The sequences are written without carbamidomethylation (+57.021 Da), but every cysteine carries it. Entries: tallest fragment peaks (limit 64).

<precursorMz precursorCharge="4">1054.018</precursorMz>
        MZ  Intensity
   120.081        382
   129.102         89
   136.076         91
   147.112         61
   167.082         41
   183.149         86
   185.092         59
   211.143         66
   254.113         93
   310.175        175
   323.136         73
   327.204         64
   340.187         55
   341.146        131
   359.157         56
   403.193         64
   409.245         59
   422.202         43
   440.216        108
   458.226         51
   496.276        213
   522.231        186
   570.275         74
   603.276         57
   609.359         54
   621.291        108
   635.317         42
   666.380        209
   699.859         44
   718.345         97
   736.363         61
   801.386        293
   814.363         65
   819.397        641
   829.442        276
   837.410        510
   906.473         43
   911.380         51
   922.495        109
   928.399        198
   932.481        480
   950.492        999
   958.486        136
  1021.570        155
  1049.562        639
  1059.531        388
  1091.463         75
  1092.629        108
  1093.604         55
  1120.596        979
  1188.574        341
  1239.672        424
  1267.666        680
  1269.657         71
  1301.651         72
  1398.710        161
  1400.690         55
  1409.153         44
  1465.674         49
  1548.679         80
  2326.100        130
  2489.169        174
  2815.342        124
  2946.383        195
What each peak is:
147.112 → y1 +K
310.175 → y2 +Y
409.245 → y3 +V
496.276 → y4 +S
609.359 → y5 +L
666.380 → y6 +G
829.442 → y7 +Y
958.486 → y8 +E
1059.531 → y9 +T
1188.574 → y10 +E
1301.651 → y11 +L
1398.710 → y12 +P
699.859 → y12^2+
2326.100 → y20
2489.169 → y21 +Y
2946.383 → y26
522.231 → b4
635.317 → b5 +L
736.363 → b6 +T
837.410 → b7 +T
950.492 → b8 +L
1049.562 → b9 +V
1120.596 → b10 +A
1267.666 → b11 +F
2815.342 → b25
129.102 → y1-H2O
718.345 → b6-H2O
819.397 → b7-H2O
932.481 → b8-H2O
922.495 → a8
1021.570 → a9
1239.672 → a11
167.082 → internal-PS-H2O
183.149 → internal-PL-CO
185.092 → internal-PS
211.143 → internal-PL
327.204 → internal-PTK
340.187 → internal-PLE
359.157 → internal-PSSS
458.226 → internal-PSSSV
570.275 → internal-PLETE
120.081 → Imm-F
136.076 → Imm-Y
Best match: RYSDLTTLVAFPSSSVYPTKDEENNPLETEYGLSVYK - very high, 99%
Mods: none; Chemical formula: C189H286N44O65; Share of listed intensity explained: 84%; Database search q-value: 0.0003; Order not shown by the fragments: R1-D4, P12-V16, P18-N25

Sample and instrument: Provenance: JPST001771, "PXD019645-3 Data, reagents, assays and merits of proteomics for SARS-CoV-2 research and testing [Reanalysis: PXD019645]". The study provides deep proteomes of cell line models used in SARS-CoV-2 research (Calu-3, Caco-2, ACE2-transfected A549, Vero E6) and follows proteome changes upon SARS-CoV-2 infection of Vero E6 cells. It also builds spectral libraries for DIA and PRM assays of viral proteins. Recorded for this sample: material: cells. The proteins had been digested by trypsin. Data acquired on Orbitrap Fusion Lumos.